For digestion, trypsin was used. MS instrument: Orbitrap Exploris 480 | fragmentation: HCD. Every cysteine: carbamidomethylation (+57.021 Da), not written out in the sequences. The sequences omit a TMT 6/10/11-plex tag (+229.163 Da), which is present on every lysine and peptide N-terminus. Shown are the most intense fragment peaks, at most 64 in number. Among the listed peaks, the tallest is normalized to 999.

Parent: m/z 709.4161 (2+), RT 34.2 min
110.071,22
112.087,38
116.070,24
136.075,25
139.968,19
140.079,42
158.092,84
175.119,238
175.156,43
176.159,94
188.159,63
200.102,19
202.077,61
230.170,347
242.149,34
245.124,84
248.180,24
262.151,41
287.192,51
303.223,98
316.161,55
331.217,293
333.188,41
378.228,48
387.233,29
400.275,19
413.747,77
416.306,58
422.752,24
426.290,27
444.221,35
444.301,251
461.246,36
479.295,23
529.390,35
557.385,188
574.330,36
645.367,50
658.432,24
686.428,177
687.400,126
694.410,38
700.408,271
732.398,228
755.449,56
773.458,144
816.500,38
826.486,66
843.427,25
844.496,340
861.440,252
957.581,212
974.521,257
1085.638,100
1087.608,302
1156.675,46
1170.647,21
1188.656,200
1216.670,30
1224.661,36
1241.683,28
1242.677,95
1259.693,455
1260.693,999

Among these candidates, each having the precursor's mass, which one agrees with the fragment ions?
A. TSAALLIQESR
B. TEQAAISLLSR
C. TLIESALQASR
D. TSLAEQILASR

C, peptide TLIESALQASR.

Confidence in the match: high
Explained peaks: 230.170: intact tag; 844.496: b6; 1087.608: y10; 331.217: b1; 700.408: parent-H2O²⁺; 974.521: y9; 861.440: y8; 444.301: b2; 175.119: y1; 732.398: y7; 957.581: b7; 557.385: b3; 686.428: b4; 773.458: b5; 1085.638: b8; 303.223: a1; 158.092: y1-NH3; 245.124: y2-NH3; 826.486: b6-H2O; 416.306: a2; 755.449: b5-H2O; 316.161: y3-NH3; 645.367: y6; 1156.675: b9; 333.188: y3; 262.151: y2; 112.087: Imm-R-NH3; 816.500: a6; 461.246: y4; 574.330: y5; 444.221: y4-NH3; 529.390: a3; 242.149: internal LQ; 426.290: b2-H2O; 843.427: y8-H2O; 658.432: a4; 200.102: internal QA